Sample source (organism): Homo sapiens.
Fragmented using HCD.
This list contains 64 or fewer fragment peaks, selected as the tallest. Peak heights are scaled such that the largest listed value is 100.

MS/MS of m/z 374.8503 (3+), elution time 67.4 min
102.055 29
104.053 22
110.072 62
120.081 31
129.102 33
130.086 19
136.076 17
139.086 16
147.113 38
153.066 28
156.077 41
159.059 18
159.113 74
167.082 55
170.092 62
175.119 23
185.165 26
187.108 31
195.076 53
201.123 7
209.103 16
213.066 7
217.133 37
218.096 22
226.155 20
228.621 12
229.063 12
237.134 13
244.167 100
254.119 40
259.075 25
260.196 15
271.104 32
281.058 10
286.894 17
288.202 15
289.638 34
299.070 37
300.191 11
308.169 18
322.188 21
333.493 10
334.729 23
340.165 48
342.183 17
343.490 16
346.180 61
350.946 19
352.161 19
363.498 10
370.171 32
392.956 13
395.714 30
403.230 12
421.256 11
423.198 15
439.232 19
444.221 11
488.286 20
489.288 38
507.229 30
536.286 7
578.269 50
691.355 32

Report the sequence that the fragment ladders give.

For precursor m/z 374.8503 and charge 3+: neutral mass 1121.529 Da.

y ions read from the C-terminal end; the starting point is water plus a proton (19.018):
y1 156.077: +137.059 = H
y2 271.104: +115.027 = D
y3 370.171: +99.067 = V
y4 507.229: +137.058 = H
y5 578.269: +71.040 = A
y6 691.355: +113.086 = L/I
Between the last y ion and the whole peptide (MH+): 431.18 = a gap (residues unknown)

Partial sequence: <431.18>LAHVDH. I and L are not distinguished.

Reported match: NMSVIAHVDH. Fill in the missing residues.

NMSV weighs 431.184, for the gap of 431.18.
Calculated mass 1121.529 Da; observed 1121.529 Da.

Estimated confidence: 99%
Assigned peaks: 110.072: Imm-H, 346.180: y6²⁺, 578.269: y5, 156.077: y1, 254.119: y4²⁺, 289.638: y5²⁺, 271.104: y2, 691.355: y6, 370.171: y3, 507.229: y4, 395.714: y7²⁺, 218.096: a2, 104.053: Imm-M, 322.188: int. IAH, 352.161: y3-H2O, 439.232: y8²⁺, 308.169: int. AHV, 423.198: int. AHVD, 229.063: b2-NH3, 300.191: int. SVI, 421.256: int. VIAH